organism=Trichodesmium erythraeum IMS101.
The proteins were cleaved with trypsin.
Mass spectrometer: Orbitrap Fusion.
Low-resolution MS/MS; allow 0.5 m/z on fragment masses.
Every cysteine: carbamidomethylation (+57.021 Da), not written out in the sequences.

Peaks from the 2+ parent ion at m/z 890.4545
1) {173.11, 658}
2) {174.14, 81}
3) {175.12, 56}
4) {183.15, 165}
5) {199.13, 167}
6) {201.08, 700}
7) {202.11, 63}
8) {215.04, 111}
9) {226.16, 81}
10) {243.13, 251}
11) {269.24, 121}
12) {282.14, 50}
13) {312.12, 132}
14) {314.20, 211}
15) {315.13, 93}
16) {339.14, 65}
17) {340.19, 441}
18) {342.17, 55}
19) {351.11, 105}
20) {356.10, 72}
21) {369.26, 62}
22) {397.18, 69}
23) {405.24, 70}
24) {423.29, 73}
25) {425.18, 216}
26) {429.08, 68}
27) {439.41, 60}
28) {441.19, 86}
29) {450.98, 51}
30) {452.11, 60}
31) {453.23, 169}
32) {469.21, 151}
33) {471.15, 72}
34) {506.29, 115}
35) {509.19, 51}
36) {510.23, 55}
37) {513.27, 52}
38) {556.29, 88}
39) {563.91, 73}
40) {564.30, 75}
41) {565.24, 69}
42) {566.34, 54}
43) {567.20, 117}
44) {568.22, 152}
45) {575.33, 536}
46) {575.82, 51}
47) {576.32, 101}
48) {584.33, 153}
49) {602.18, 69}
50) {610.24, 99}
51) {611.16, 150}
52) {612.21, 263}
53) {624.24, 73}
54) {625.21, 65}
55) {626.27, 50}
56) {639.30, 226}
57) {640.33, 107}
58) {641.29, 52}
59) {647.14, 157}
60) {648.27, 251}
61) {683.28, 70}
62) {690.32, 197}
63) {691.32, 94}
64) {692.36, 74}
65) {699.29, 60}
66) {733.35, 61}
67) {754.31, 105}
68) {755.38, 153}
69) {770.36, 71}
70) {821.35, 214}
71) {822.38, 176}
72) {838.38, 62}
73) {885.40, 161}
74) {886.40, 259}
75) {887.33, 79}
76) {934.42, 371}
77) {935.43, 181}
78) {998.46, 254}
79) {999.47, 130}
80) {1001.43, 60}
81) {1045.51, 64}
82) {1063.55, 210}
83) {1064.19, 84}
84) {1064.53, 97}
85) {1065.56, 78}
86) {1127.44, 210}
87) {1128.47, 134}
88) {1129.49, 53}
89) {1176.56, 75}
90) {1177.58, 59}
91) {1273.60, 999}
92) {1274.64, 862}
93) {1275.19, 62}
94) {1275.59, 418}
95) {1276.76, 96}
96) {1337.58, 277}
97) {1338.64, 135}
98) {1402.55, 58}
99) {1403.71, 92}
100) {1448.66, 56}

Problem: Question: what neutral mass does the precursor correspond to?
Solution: With 1.00728 as the proton mass, (m/z − 1.00728) × 2 = 1778.894 Da.

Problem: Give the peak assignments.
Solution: 201.08 (b2), 173.11 (a2), 1337.58 (y11), 998.46 (y8), 639.30 (y5), 425.18 (b4-H2O), 314.20 (b3), 1127.44 (y9), 183.15 (b2-H2O), 885.40 (y7), 568.22 (y4), 469.21 (y3), 1338.64 (y11 isotope), 1128.47 (y9 isotope), 999.47 (y8 isotope), 640.33 (y5 isotope), 754.31 (y6), 564.30 (y9++), 452.11 (y3-NH3), 1448.66 (y12-H2O), 175.12 (y1)

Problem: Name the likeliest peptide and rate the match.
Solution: TVLEPLELMDAVFM[+15.9949]R (99%)

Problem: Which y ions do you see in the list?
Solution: y1, y3, y4, y5, y6, y7, y8, y9 and y11.

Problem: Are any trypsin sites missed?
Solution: Zero missed sites.

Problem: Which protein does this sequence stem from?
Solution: Glutathione synthetase (gshB, Q10X16), residues 80 to 94.

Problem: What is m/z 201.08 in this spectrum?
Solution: Identity of m/z 201.08: b2 - the first 2 residues (TV), charge 1+.